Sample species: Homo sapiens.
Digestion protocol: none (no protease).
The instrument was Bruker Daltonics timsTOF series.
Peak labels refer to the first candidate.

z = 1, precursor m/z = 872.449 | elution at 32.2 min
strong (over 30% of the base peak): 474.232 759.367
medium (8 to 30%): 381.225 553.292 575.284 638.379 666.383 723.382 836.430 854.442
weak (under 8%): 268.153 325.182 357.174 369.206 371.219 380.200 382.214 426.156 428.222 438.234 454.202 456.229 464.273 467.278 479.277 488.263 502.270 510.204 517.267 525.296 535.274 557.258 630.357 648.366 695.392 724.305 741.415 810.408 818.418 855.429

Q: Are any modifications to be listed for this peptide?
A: No modifications to list.

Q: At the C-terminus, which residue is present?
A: Residue: methionine (M).

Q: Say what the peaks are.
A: y5 474.23, y6 575.28, y8 759.37, b6 553.29, b7 666.38, b8 723.38, y6-H2O 557.26, b6-H2O 535.27, b7-H2O 648.37, a6 525.30, a7 638.38, precursor-H2O 854.44, precursor-NH3 855.43, int PGLG 325.18, int TPGL 369.21

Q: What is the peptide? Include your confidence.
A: LPSTPGLGM
Confidence: 0.99